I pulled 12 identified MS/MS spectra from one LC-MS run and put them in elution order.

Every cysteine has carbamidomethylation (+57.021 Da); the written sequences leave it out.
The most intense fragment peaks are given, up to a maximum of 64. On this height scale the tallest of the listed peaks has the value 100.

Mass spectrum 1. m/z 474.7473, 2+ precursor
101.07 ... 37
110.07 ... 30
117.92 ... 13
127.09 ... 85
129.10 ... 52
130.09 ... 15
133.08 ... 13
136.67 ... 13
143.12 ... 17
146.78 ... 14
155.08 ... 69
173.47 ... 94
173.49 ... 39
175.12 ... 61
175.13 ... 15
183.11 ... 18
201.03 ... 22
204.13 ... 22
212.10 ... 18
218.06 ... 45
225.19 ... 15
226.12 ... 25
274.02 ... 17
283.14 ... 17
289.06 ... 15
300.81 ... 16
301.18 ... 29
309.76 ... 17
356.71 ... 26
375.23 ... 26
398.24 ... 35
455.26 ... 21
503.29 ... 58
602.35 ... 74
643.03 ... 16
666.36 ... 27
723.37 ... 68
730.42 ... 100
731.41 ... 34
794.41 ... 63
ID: GPAGPNGPPGK
ID confidence: confident
Fragment ions:
m/z 127.09: a2
m/z 129.10: y1-H2O
m/z 130.09: y1-NH3
m/z 155.08: b2
m/z 204.13: y2
m/z 226.12: b3
m/z 283.14: b4
m/z 301.18: y3
m/z 398.24: y4
m/z 455.26: y5
m/z 666.36: y7
m/z 723.37: y8
m/z 794.41: y9

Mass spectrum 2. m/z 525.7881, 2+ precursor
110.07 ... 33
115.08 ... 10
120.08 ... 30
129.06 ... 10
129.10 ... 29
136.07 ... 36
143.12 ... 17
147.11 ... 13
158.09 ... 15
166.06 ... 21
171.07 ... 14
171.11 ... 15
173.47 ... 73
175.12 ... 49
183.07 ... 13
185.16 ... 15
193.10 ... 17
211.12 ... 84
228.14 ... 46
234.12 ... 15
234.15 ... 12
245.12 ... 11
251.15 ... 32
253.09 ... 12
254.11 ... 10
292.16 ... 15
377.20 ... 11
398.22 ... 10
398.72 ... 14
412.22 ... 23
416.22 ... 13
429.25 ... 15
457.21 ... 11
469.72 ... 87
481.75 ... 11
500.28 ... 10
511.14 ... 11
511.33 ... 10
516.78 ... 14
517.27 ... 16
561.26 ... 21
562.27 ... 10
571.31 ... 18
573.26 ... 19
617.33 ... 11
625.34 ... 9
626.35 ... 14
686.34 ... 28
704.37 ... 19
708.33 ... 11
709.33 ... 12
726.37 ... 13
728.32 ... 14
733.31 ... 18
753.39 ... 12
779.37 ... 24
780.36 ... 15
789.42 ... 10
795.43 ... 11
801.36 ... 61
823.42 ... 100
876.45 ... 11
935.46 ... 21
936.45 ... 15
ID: ARPTISYSR
ID confidence: confident
Fragment ions:
m/z 136.07: immonium Y
m/z 158.09: y1-NH3
m/z 175.12: y1
m/z 211.12: b2-NH3
m/z 228.14: b2
m/z 245.12: y2-NH3
m/z 412.22: y7²⁺
m/z 481.75: y8-NH3²⁺
m/z 516.78: parent-H2O²⁺
m/z 517.27: parent-NH3²⁺
m/z 626.35: b6
m/z 726.37: y6
m/z 789.42: b7
m/z 823.42: y7
m/z 876.45: b8

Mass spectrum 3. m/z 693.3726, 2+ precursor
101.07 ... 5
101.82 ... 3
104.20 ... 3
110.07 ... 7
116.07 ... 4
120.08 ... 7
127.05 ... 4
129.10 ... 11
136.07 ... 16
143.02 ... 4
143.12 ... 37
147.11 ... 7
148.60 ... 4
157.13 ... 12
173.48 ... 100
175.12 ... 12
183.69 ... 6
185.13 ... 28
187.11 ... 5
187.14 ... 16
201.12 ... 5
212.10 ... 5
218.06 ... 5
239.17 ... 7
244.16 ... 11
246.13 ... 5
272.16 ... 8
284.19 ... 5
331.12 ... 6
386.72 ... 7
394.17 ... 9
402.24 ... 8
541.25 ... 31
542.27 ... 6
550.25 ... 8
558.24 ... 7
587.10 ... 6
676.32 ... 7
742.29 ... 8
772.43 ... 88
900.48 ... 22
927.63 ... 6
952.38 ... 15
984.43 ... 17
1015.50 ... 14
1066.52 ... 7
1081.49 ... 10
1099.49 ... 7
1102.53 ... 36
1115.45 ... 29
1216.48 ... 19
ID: LAVSDQPSSVQVR
ID confidence: confident
Fragment ions:
m/z 101.07: immonium Q
m/z 157.13: a2
m/z 175.12: y1
m/z 185.13: b2
m/z 284.19: b3
m/z 331.12: int(SDQ)
m/z 386.72: y7²⁺
m/z 402.24: y3
m/z 772.43: y7
m/z 900.48: y8
m/z 1015.50: y9
m/z 1102.53: y10

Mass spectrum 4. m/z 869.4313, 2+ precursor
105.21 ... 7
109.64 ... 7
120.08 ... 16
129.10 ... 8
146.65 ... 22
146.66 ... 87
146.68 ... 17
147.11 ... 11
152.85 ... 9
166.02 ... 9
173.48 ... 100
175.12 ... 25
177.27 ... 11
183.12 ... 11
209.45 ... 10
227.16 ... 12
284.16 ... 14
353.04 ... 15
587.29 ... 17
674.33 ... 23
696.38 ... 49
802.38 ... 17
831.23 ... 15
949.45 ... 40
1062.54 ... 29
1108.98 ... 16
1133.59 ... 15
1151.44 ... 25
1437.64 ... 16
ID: TTVTDSAIFQSHFQR
ID confidence: probable
Fragment ions:
m/z 120.08: immonium F
m/z 175.12: y1
m/z 284.16: b3-H2O
m/z 587.29: y4
m/z 674.33: y5
m/z 802.38: y6
m/z 949.45: y7
m/z 1062.54: y8
m/z 1133.59: y9

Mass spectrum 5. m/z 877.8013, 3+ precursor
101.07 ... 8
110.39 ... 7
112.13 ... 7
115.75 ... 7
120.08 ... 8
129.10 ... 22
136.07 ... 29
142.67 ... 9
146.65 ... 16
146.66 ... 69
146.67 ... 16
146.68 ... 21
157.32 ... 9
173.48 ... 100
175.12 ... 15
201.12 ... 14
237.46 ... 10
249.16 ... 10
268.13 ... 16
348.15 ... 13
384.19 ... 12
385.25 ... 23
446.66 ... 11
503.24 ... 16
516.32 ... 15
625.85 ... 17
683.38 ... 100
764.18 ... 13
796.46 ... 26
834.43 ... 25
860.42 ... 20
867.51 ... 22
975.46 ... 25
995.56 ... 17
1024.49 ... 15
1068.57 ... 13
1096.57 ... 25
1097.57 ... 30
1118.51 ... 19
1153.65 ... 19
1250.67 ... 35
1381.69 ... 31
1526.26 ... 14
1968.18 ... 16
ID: VLFRPPEQEPSTPSAQALPSNPLR
ID confidence: probable
Fragment ions:
m/z 101.07: immonium Q
m/z 120.08: immonium F
m/z 175.12: y1
m/z 384.19: int(PSAQ)
m/z 385.25: y3
m/z 516.32: b4
m/z 625.85: y12²⁺
m/z 683.38: y6
m/z 796.46: y7
m/z 867.51: y8
m/z 995.56: y9
m/z 1068.57: a9
m/z 1096.57: b9
m/z 1097.57: b9+i
m/z 1153.65: y11
m/z 1250.67: y12
m/z 1381.69: b12

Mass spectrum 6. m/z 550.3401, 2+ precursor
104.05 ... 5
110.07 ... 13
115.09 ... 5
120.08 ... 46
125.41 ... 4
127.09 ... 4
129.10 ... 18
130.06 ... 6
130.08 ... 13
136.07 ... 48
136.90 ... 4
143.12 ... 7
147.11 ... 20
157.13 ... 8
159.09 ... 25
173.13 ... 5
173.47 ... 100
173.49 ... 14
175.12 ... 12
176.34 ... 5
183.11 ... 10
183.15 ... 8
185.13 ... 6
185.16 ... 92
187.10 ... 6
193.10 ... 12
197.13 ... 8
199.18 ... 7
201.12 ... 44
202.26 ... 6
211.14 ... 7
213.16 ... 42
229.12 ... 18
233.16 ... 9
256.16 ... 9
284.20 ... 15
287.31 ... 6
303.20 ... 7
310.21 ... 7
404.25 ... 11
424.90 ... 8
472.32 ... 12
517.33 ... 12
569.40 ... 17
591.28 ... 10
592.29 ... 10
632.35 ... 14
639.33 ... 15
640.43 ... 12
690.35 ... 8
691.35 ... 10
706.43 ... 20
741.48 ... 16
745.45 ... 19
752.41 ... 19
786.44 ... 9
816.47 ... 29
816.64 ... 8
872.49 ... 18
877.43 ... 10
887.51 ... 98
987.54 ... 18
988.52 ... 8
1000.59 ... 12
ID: VLAALDLTGVK
ID confidence: confident
Fragment ions:
m/z 129.10: y1-H2O
m/z 130.08: y1-NH3
m/z 147.11: y1
m/z 185.16: a2
m/z 213.16: b2
m/z 256.16: int(LAA)
m/z 284.20: b3
m/z 303.20: y3
m/z 404.25: y4
m/z 517.33: y5
m/z 632.35: y6
m/z 745.45: y7
m/z 816.47: y8
m/z 887.51: y9
m/z 1000.59: y10

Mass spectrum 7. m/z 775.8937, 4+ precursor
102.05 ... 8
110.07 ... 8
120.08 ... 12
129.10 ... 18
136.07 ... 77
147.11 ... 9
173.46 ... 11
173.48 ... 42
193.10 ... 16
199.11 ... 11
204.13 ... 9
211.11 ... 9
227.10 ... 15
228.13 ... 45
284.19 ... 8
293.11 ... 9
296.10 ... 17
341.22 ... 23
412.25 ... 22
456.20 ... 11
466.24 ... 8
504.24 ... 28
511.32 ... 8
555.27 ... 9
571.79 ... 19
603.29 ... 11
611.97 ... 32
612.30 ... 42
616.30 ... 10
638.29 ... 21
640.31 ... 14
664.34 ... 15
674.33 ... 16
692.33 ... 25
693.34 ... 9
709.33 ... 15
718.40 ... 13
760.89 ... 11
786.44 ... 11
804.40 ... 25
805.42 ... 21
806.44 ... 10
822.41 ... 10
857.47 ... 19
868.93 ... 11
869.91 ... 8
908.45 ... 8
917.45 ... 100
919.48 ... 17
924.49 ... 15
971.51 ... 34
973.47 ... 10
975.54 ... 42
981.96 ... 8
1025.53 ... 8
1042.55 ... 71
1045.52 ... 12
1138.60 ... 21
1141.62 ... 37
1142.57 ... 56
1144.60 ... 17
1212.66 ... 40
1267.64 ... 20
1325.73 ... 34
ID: KLFTLDSLGYEPESAAVHPGGGTVAVGGADGK
ID confidence: probable
Fragment ions:
m/z 102.05: immonium E
m/z 110.07: immonium H
m/z 120.08: immonium F
m/z 129.10: y1-H2O
m/z 136.07: immonium Y
m/z 147.11: y1
m/z 199.11: int(EP-CO)
m/z 204.13: y2
m/z 227.10: int(EP)
m/z 228.13: int(AVG)
m/z 293.11: int(YE)
m/z 456.20: int(PESAA)
m/z 466.24: y11²⁺
m/z 504.24: y6
m/z 555.27: int(PESAAV)
m/z 571.79: y14²⁺
m/z 611.97: y21³⁺
m/z 612.30: y21³⁺+i
m/z 640.31: y15²⁺
m/z 709.33: y23³⁺
m/z 718.40: b6
m/z 760.89: y18²⁺
m/z 804.40: y19²⁺
m/z 868.93: y20²⁺
m/z 917.45: y21²⁺
m/z 975.54: b9
m/z 981.96: y22²⁺
m/z 1045.52: y13
m/z 1138.60: b10
m/z 1142.57: y14
m/z 1267.64: b11

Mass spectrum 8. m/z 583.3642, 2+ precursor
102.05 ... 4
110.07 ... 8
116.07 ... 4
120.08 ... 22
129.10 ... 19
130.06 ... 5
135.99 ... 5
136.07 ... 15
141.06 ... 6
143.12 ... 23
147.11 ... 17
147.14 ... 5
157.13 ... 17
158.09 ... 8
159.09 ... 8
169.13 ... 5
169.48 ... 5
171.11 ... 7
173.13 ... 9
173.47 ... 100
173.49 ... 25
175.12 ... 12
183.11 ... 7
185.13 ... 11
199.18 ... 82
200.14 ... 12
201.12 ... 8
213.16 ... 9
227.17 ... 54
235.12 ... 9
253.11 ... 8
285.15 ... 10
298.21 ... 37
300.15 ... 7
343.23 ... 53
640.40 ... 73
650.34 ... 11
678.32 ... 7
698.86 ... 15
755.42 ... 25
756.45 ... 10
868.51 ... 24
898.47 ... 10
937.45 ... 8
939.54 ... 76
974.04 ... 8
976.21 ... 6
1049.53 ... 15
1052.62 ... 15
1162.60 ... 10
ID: ILAIDPSLPVK
ID confidence: confident
Fragment ions:
m/z 129.10: y1-H2O
m/z 147.11: y1
m/z 157.13: int(LA-CO)
m/z 173.13: int(SL-CO)
m/z 183.11: int(SL-H2O)
m/z 185.13: int(LA)
m/z 199.18: a2
m/z 201.12: int(SL)
m/z 227.17: b2
m/z 298.21: b3
m/z 300.15: int(AID)
m/z 343.23: y3
m/z 640.40: y6
m/z 755.42: y7
m/z 868.51: y8
m/z 939.54: y9
m/z 1052.62: y10

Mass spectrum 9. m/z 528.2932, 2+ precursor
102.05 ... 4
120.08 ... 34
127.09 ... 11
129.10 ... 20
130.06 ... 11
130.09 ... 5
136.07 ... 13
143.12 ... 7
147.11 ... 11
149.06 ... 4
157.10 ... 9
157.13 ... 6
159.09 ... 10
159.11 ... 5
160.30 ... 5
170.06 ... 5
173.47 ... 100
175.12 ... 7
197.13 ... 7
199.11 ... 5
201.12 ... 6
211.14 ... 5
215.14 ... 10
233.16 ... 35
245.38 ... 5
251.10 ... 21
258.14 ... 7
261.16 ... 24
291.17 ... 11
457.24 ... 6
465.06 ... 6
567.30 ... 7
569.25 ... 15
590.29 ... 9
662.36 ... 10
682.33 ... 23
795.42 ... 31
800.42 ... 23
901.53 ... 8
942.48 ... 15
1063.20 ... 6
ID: IFLLDYSGK
ID confidence: confident
Fragment ions:
m/z 120.08: immonium F
m/z 129.10: y1-H2O
m/z 130.09: y1-NH3
m/z 136.07: immonium Y
m/z 147.11: y1
m/z 233.16: a2
m/z 261.16: b2
m/z 291.17: y3
m/z 569.25: y5
m/z 682.33: y6
m/z 795.42: y7
m/z 942.48: y8

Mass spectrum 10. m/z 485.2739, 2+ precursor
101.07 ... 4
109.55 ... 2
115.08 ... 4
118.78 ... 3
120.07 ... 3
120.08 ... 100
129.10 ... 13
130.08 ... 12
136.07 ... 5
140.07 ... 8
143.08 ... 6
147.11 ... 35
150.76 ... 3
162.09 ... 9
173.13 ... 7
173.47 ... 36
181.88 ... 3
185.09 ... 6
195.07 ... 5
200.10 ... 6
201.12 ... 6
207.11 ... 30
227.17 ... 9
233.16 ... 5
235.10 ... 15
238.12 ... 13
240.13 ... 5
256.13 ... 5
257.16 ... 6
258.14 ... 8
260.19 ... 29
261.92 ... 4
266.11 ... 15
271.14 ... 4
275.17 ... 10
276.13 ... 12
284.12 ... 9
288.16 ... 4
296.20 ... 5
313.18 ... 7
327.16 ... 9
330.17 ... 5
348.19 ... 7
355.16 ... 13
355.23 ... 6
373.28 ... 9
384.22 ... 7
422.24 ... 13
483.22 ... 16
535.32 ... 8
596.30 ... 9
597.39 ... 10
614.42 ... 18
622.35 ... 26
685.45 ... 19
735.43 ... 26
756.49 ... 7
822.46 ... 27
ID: FSLSLFQK
ID confidence: confident
Fragment ions:
m/z 101.07: immonium Q
m/z 120.08: immonium F
m/z 129.10: y1-H2O
m/z 130.08: y1-NH3
m/z 147.11: y1
m/z 173.13: int(SL-CO)
m/z 201.12: int(SL)
m/z 207.11: a2
m/z 235.10: b2
m/z 257.16: y2-H2O
m/z 258.14: y2-NH3
m/z 275.17: y2
m/z 276.13: int(FQ)
m/z 330.17: b3-H2O
m/z 348.19: b3
m/z 422.24: y3
m/z 535.32: y4
m/z 622.35: y5
m/z 735.43: y6
m/z 822.46: y7

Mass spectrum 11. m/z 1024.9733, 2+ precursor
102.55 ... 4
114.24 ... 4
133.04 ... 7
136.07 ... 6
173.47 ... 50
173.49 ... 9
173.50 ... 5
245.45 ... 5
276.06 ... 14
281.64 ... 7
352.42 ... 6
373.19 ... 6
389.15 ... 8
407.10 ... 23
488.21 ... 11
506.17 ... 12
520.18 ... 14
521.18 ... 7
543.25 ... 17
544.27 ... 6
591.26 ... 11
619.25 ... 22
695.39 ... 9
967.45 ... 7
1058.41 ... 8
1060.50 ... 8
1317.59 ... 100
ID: VLCDMIPCGEEEVDAAIK
ID confidence: probable
Fragment ions:
m/z 133.04: immonium C(cam)
m/z 373.19: b3
m/z 389.15: int(LCD)
m/z 407.10: int(CDM)
m/z 488.21: b4
m/z 520.18: int(LCDM)
m/z 591.26: a5
m/z 619.25: b5
m/z 1060.50: y10
m/z 1317.59: y12

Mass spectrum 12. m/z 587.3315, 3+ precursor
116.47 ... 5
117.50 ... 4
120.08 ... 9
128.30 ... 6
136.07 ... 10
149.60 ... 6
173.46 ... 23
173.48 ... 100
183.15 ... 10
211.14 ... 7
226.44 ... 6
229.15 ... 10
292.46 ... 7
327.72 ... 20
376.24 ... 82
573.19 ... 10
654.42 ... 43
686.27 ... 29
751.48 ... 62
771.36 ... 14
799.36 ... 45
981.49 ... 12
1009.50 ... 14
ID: LPCGEEIPLPPIVLGR
ID confidence: probable
Fragment ions:
m/z 183.15: a2
m/z 211.14: b2
m/z 327.72: y6²⁺
m/z 376.24: y7²⁺
m/z 573.19: int(PCGEE)
m/z 654.42: y6
m/z 686.27: b6
m/z 751.48: y7
m/z 771.36: a7
m/z 799.36: b7
m/z 1009.50: b9

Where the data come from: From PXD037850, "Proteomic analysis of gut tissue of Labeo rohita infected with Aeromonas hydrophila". The material is from Labeo rohita. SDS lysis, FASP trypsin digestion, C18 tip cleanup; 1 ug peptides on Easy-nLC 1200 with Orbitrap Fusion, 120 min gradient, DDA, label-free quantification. Protease for the digest: trypsin. Instrument and fragmentation method: Orbitrap Fusion, HCD.